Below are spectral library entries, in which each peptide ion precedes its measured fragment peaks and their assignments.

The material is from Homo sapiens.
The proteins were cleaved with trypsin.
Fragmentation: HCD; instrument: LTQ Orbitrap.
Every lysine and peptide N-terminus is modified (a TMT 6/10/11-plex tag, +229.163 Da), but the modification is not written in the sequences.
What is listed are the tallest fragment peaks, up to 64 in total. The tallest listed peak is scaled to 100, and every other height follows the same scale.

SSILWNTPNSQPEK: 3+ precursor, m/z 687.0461
BEGIN PEAKS
* (110.071,25)
* (115.087,4)
* (120.081,20)
* (136.076,28)
* (147.059,5)
* (159.092,27) = imm(W)
* (171.207,5)
* (173.150,5)
* (175.119,19)
* (175.156,6)
* (188.160,7)
* (212.103,8)
* (216.098,4)
* (226.120,7)
* (230.170,100) = tag ion
* (233.093,4)
* (248.181,43)
* (273.213,6)
* (282.658,4)
* (284.104,4)
* (291.173,5)
* (301.208,6)
* (301.688,4) = y3^2
* (313.152,4) = int NTP
* (319.216,6)
* (329.238,5)
* (358.230,4)
* (371.730,14)
* (376.276,28) = y1
* (400.276,16)
* (404.235,6) = b2
* (415.244,6)
* (427.904,4)
* (429.241,5)
* (452.225,6)
* (459.277,6)
* (472.272,9)
* (473.330,10)
* (474.242,12)
* (505.316,4) = y2
* (517.321,15) = b3
* (530.293,4)
* (565.310,8) = y8^2
* (573.309,8)
* (574.320,5)
* (577.325,6)
* (587.365,7)
* (588.376,4)
* (602.371,28) = y3
* (627.358,4)
* (630.406,20) = b4
* (641.354,13)
* (660.078,6)
* (675.368,4)
* (691.890,4)
* (702.417,4)
* (703.354,5)
* (712.374,6)
* (755.426,12)
* (826.425,7)
* (849.450,4)
* (887.477,5)
* (930.527,5) = b6
* (1031.575,5) = b7
END PEAKS
Posterior probability: 99%

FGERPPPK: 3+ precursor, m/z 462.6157
BEGIN PEAKS
* (110.071,75)
* (112.087,20) = imm(R-NH3)
* (115.087,15)
* (120.081,12) = imm(F)
* (136.076,12)
* (140.082,8)
* (158.093,5)
* (167.118,4)
* (173.150,4)
* (175.119,16)
* (175.156,5)
* (176.160,6)
* (186.153,5)
* (187.072,5)
* (188.160,11)
* (195.113,5)
* (230.170,100) = tag ion
* (248.181,59)
* (251.114,4)
* (257.171,5)
* (285.694,17) = y3^2
* (289.208,4)
* (334.220,9) = y4^2
* (346.208,10)
* (349.244,4) = a1
* (359.213,6)
* (360.206,13) = b4^2
* (376.276,59) = y1
* (377.240,11) = b1
* (386.222,3)
* (400.218,8) = b5-NH3^2
* (434.260,14) = b2
* (473.329,55) = y2
* (502.282,8)
* (505.307,5) = y7^2
* (510.310,4)
* (513.332,4)
* (514.790,10)
* (535.308,10) = a3
* (562.277,5)
* (562.322,4)
* (563.305,20) = b3
* (564.296,4)
* (565.286,4)
* (570.382,34) = y3
* (578.839,7)
* (580.330,20)
* (606.344,8)
* (614.355,14)
* (614.857,27)
* (615.358,27)
* (667.435,22) = y4
* (674.384,10)
* (677.382,7)
* (702.378,33) = b4-NH3
* (719.406,5) = b4
* (765.452,4)
* (766.455,4)
* (767.457,4)
* (1069.584,6)
* (1071.582,12)
* (1073.583,8)
* (1075.598,8)
* (1077.600,7)
END PEAKS
Posterior probability: 99%

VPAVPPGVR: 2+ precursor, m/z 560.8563
BEGIN PEAKS
* (110.071,21)
* (112.087,3) = imm(R-NH3)
* (115.087,2)
* (116.071,3)
* (120.081,6)
* (136.076,11)
* (141.102,3)
* (147.059,2)
* (155.082,2)
* (156.077,4)
* (158.093,4) = y1-NH3
* (169.097,8)
* (173.150,3)
* (175.119,20) = y1
* (175.156,4)
* (186.154,3)
* (188.160,7)
* (229.167,3)
* (230.170,100) = tag ion
* (248.181,17)
* (252.134,3) = int PPG
* (254.150,2) = int PGV
* (255.145,2)
* (263.162,2) = y5^2
* (268.166,3) = int PAV
* (276.198,2)
* (301.244,30) = a1
* (323.209,4)
* (329.239,23) = b1
* (343.254,2)
* (348.741,4)
* (351.203,5) = int VPPG
* (362.738,3)
* (365.219,2) = int PAVP
* (367.229,4)
* (368.230,5)
* (376.276,12)
* (398.274,6)
* (411.236,5) = y4-NH3
* (414.291,2)
* (428.262,2) = y4
* (462.797,3)
* (465.282,9)
* (477.323,2)
* (480.314,4)
* (497.330,9) = b3
* (508.288,22) = y5-NH3
* (525.315,15) = y5
* (528.319,5)
* (542.349,2)
* (546.314,2)
* (568.402,4) = a4
* (579.380,2)
* (596.398,13) = b4
* (624.384,2) = y6
* (643.379,3)
* (695.420,3) = y7
* (707.443,3)
* (775.445,2) = y8-NH3
* (792.473,42) = y8
* (891.540,4)
* (962.580,4)
* (963.580,9)
* (966.587,6)
END PEAKS
Posterior probability: 99%

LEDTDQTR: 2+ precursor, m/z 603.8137
BEGIN PEAKS
* (110.071,3)
* (112.087,10) = imm(R-NH3)
* (113.071,3)
* (115.086,5)
* (116.071,10)
* (144.077,4)
* (158.092,23) = y1-NH3
* (171.515,3)
* (171.549,3)
* (175.119,46) = y1
* (175.156,5)
* (185.092,3)
* (186.153,5)
* (188.159,7)
* (199.071,3) = int DT-H2O
* (217.081,4) = int DT
* (229.167,3)
* (230.170,100) = tag ion
* (248.180,5)
* (259.140,9) = y2-NH3
* (275.170,4)
* (276.167,9) = y2
* (301.244,10)
* (315.260,14) = a1
* (329.239,18)
* (343.254,16) = b1
* (345.140,3) = int TDQ
* (369.187,6)
* (370.171,3)
* (376.277,10)
* (386.213,6) = y3-H2O
* (386.258,4)
* (387.197,6) = y3-NH3
* (404.194,3)
* (404.226,52) = y3
* (404.267,6)
* (433.298,18)
* (444.300,5) = a2
* (445.276,5)
* (447.311,5)
* (472.298,12) = b2
* (515.340,3)
* (519.250,4) = y4
* (532.364,3)
* (576.271,3)
* (587.324,41) = b3
* (620.300,34) = y5
* (670.358,4) = b4-H2O
* (688.372,10) = b4
* (731.413,4)
* (735.326,10) = y6
* (785.389,4) = b5-H2O
* (803.398,46) = b5
* (820.418,5)
* (864.367,10) = y7
* (931.455,7) = b6
* (977.451,6)
* (1015.477,3) = b7-NH3
* (1031.473,4)
* (1032.470,9)
* (1034.469,4)
* (1048.493,8)
* (1049.492,22)
* (1051.502,18)
END PEAKS
Posterior probability: 99%

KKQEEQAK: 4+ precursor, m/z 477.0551
BEGIN PEAKS
* (110.071,100)
* (158.092,4)
* (158.129,5)
* (173.149,4)
* (175.119,10)
* (175.156,6)
* (176.159,6)
* (188.160,8)
* (223.155,6)
* (230.170,70) = tag ion
* (246.156,15)
* (248.181,57)
* (248.640,5)
* (280.220,5)
* (287.192,29)
* (306.235,4)
* (313.161,8)
* (313.662,8)
* (348.922,6)
* (358.253,4) = b3^3
* (367.229,12)
* (376.276,32) = y1
* (377.682,9)
* (378.184,11)
* (384.244,7)
* (391.936,12)
* (401.268,9) = b4^3
* (434.950,11)
* (444.281,11) = b5^3
* (447.313,19) = y2
* (472.551,4) = precursor-H2O^4
* (472.798,8) = precursor-NH3^4
* (473.048,5) = precursor-NH3^4 13C
* (486.968,6) = b6^3
* (487.306,12)
* (493.309,19)
* (496.272,7)
* (504.335,17)
* (521.304,22)
* (558.345,6) = y3-NH3
* (559.349,10)
* (573.357,6)
* (575.371,10) = y3
* (576.310,7)
* (577.355,8)
* (577.687,14)
* (583.028,18)
* (583.361,52)
* (603.408,4)
* (625.314,7)
* (651.382,4) = y7-NH3^2
* (665.921,6) = b5^2
* (704.415,7) = y4
* (729.947,4) = b6^2
* (752.369,4)
* (754.357,8)
* (786.968,7)
* (789.974,4)
* (794.976,13)
* (795.976,27)
* (798.982,11)
* (825.395,5)
* (826.397,6)
* (1433.814,6)
END PEAKS
Posterior probability: 98%